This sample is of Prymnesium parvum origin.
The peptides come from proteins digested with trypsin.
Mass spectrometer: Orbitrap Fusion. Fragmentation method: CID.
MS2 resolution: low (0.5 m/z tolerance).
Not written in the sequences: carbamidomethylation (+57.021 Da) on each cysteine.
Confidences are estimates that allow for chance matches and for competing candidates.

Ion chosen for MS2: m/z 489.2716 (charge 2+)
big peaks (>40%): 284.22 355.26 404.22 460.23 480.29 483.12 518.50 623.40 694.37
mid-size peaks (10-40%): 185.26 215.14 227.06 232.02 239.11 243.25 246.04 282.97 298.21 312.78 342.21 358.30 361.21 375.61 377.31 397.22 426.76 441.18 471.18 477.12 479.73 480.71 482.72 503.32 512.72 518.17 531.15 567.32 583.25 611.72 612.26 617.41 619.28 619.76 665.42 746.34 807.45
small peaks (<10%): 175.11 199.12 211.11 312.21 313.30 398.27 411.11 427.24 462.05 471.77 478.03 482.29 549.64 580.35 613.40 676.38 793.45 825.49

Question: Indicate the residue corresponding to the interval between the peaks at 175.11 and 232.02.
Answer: A difference of 56.91 is observed; it matches glycine (G), residue mass 57.02.

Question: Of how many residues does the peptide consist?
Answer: 9 residues in total.

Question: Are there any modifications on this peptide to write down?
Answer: No, none to report.

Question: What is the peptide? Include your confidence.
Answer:
#1 GLLAYVEGR, probability 99%

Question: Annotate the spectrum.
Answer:
- y1, 175.11
- y2, 232.02
- y3, 361.21
- y4, 460.23
- y5, 623.40
- y5²⁺, 312.21
- y6, 694.37
- y7, 807.45
- y7²⁺, 404.22
- b3, 284.22
- b4, 355.26
- b6, 617.41
- b7, 746.34
- y2-NH3, 215.14
- y6-H2O, 676.38
- p-H2O²⁺, 480.29

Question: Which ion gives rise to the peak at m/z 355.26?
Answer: The signal at m/z 355.26 is annotated b4: the first 4 residues (GLLA), charge 1+.

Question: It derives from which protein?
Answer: Plastid lipid-associated protein/fibrillin conserved domain-containing protein (AB1Y20_010213, A0AB34K498), residues 409 to 417.

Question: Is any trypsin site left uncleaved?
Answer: There are none.

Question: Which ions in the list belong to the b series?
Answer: b3, b4, b6 and b7.